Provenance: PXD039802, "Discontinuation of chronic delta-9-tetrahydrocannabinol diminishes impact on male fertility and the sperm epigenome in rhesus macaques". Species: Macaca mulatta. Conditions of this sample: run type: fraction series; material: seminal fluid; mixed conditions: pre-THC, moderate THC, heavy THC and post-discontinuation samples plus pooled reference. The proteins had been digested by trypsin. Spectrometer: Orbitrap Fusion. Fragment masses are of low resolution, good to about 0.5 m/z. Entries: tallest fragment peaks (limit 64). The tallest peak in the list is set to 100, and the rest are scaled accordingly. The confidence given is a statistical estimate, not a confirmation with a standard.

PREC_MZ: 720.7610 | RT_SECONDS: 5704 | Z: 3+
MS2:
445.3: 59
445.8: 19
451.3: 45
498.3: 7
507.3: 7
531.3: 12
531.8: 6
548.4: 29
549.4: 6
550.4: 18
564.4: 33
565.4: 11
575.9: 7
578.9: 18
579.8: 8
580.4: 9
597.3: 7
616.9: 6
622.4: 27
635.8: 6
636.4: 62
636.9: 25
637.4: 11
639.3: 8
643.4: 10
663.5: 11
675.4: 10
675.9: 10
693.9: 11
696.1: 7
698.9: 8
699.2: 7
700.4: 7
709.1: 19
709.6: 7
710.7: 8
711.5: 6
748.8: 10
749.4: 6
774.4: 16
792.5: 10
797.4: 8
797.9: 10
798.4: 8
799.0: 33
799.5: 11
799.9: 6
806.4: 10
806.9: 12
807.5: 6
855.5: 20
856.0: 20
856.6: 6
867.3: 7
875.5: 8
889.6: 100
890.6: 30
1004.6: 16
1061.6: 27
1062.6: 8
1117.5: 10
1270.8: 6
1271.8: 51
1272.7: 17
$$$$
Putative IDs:
1) [+304.2071]-AMPAVTEGPIPEVLK[+304.2071], probability 0.99
Mods: a TMTpro tag on the N-terminus and a TMTpro tag on K15
Calculated mass: 2159.2521 Da
Mass error: +4.2 ppm
Matched intensity: 64%
Bonds covered: 11 of 14
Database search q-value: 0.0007
Termini: one end was not made by the enzyme
Order not fixed by the main ion series: A1-M2, P3-A4, P9-I10
Peak labels:
y1	451.3
y2	564.4
y3	663.5
y4	792.5
y5	889.6
y5^2	445.3
y7^2	550.4
y8^2	578.9
y9^2	643.4
y10^2	693.9
b2	507.3
b4	675.4
b5	774.4
b6	875.5
b7	1004.6
b8	1061.6
b8^2	531.3
b10	1271.8
b10^2	636.4
b12^2	749.4
b13^2	799.0
b14^2	855.5
b11-18^2	675.9
y2 isotope	565.4
y5 isotope	890.6
b8 isotope	1062.6
b10 isotope	1272.7